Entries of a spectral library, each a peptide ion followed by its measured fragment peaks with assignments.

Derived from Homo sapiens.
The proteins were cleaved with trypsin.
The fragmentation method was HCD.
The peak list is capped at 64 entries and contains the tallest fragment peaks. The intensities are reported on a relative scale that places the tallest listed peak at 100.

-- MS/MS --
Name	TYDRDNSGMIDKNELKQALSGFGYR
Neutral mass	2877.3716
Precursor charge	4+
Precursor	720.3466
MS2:
mz:101.0708 ab:11 <imm. Q>
mz:104.0529 ab:15 <imm. M>
mz:120.0802 ab:12 <imm. F>
mz:129.1018 ab:44
mz:136.0752 ab:28 <imm. Y>
mz:173.1278 ab:35 <int. LS-CO>
mz:175.1188 ab:8 <y_1>
mz:185.0783 ab:6
mz:201.1216 ab:10 <int. LS>
mz:226.1175 ab:7
mz:237.1223 ab:18 <a_2>
mz:244.1274 ab:8 <int. DK>
mz:395.2025 ab:10 <y_3>
mz:455.1849 ab:6 <b_8^2>
mz:482.7086 ab:7
mz:486.2650 ab:6
mz:490.7499 ab:11 <y_9-H2O^2>
mz:542.2700 ab:9 <y_4>
mz:563.8017 ab:6 <y_10^2>
mz:598.2696 ab:6
mz:599.2902 ab:41 <y_5>
mz:633.6394 ab:6
mz:651.2757 ab:6 <b_5>
mz:664.3090 ab:6
mz:664.6423 ab:12
mz:670.3146 ab:11 <b_17^3>
mz:679.8412 ab:9
mz:686.3221 ab:100 <y_6>
mz:693.9925 ab:6 <b_18^3>
mz:694.3270 ab:14 <b_18^3 M+1>
mz:716.0922 ab:15 <precursor-NH3^4>
mz:716.3397 ab:19 <precursor-NH3^4 M+1>
mz:716.5840 ab:10 <precursor-NH3^4 M+2>
mz:741.8921 ab:9 <y_13^2>
mz:747.3158 ab:6
mz:755.8334 ab:6 <b_13^2>
mz:765.3143 ab:5 <b_6>
mz:787.3889 ab:7
mz:787.8840 ab:8
mz:799.4061 ab:49 <y_7>
mz:805.9326 ab:5 <y_14^2>
mz:806.4243 ab:7
mz:820.3492 ab:13 <b_14^2>
mz:855.4237 ab:7
mz:863.4452 ab:16 <y_15^2>
mz:864.9342 ab:6
mz:870.4436 ab:48 <y_8>
mz:876.8959 ab:12 <b_15^2>
mz:877.3942 ab:18 <b_15^2 M+1>
mz:885.4027 ab:9
mz:885.9065 ab:12
mz:894.7761 ab:9
mz:900.4282 ab:19
mz:909.3624 ab:26 <b_8>
mz:920.0021 ab:7
mz:920.4933 ab:19
mz:940.9391 ab:18 <b_16^2>
mz:981.9697 ab:8
mz:982.4582 ab:10
mz:998.5002 ab:23 <y_9>
mz:1040.3987 ab:34 <b_9>
mz:1083.5543 ab:6
mz:1153.4855 ab:14 <b_10>
mz:1268.5149 ab:14 <b_11>
How sure: very strong

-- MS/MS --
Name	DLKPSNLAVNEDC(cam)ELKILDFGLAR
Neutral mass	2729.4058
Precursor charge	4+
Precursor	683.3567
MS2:
mz:120.0805 ab:25 <imm. F>
mz:129.1018 ab:47
mz:136.0752 ab:8
mz:143.1175 ab:9 <int. AV-CO>
mz:171.1119 ab:7 <int. AV>
mz:171.1483 ab:9
mz:175.1183 ab:11 <y_1>
mz:185.1642 ab:6
mz:201.1225 ab:20 <a_2>
mz:214.1180 ab:9 <int. VN>
mz:229.1161 ab:12 <b_2>
mz:230.1126 ab:38
mz:244.0914 ab:10 <int. NE>
mz:284.1951 ab:5 <int. LAV>
mz:299.1347 ab:7 <int. PSN>
mz:359.1180 ab:6 <int. NED>
mz:370.7168 ab:9
mz:384.7144 ab:18 <b_7^2>
mz:405.1065 ab:5 <int. EDC(cam)>
mz:412.2169 ab:9 <int. PSNL>
mz:416.2587 ab:19 <y_4>
mz:420.2327 ab:13 <b_8^2>
mz:483.2555 ab:12 <int. PSNLA>
mz:511.7445 ab:6
mz:540.3132 ab:10
mz:563.3278 ab:60 <y_5>
mz:565.3458 ab:5
mz:611.3489 ab:18
mz:638.3087 ab:13 <b_6-NH3>
mz:655.3381 ab:100 <b_6>
mz:672.3732 ab:6
mz:678.3542 ab:47 <y_6>
mz:716.3762 ab:15
mz:717.8893 ab:20 <y_12^2>
mz:751.3978 ab:8 <b_7-NH3>
mz:768.4219 ab:55 <b_7>
mz:775.4045 ab:21 <y_13^2>
mz:775.9045 ab:22 <y_13^2 M+1>
mz:785.4667 ab:6
mz:791.4381 ab:43 <y_7>
mz:822.4396 ab:10 <b_8-NH3>
mz:829.4627 ab:6
mz:831.4226 ab:8
mz:839.4589 ab:54 <b_8>
mz:839.9202 ab:22 <y_14^2>
mz:840.4445 ab:42
mz:856.5070 ab:6
mz:879.4319 ab:5
mz:888.4313 ab:13 <y_15-NH3^2>
mz:896.9450 ab:88 <y_15^2>
mz:902.4291 ab:7
mz:902.9311 ab:11
mz:904.5218 ab:42 <y_8>
mz:937.9684 ab:13 <y_16-NH3^2>
mz:939.4976 ab:6
mz:946.4791 ab:64 <y_16^2>
mz:973.4868 ab:6 <y_17-NH3^2>
mz:981.9981 ab:18 <y_17^2>
mz:1022.4814 ab:6
mz:1032.6167 ab:21 <y_9>
mz:1135.5610 ab:10
mz:1145.7007 ab:12 <y_10>
mz:1230.5538 ab:6
mz:1274.7599 ab:6
How sure: very strong